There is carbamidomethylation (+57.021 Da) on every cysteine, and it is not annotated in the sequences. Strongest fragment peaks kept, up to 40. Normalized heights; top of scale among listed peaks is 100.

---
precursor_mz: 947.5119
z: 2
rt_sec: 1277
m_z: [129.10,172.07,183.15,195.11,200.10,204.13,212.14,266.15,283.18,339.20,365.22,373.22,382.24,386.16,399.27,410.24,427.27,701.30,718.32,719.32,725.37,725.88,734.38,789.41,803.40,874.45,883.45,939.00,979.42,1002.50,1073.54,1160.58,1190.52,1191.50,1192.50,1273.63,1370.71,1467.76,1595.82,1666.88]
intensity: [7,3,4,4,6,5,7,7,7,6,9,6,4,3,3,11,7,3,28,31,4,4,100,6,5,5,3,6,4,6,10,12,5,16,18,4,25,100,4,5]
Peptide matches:
  KVAQPPLSAQATGSGQPTR (high)
Modifications: none
Calculated mass: 1893.0068 Da
Precursor error: +1.3 ppm
Precursor neutral mass: 1893.009 Da
Residues the ladder does not order: K1-V2, T12-Q16, P17-R19
Fragment ions:
int(PP)	195.11
int(AQ)	200.10
y3+	373.22
a4+	399.27
b4-NH3+	410.24
b4+	427.27
y15-H2O++	725.37
y15-NH3++	725.88
y15++	734.38
y16-H2O++	789.41
y8+	803.40
y9+	874.45
p-NH3++	939.00
y10+	1002.50
y11+	1073.54
y12+	1160.58
y13+	1273.63
y14+	1370.71
y15+	1467.76
y16+	1595.82
y17+	1666.88

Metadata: Recorded for this sample: run type: standard. Fragmentation by HCD. Sample: chemically synthesised peptides.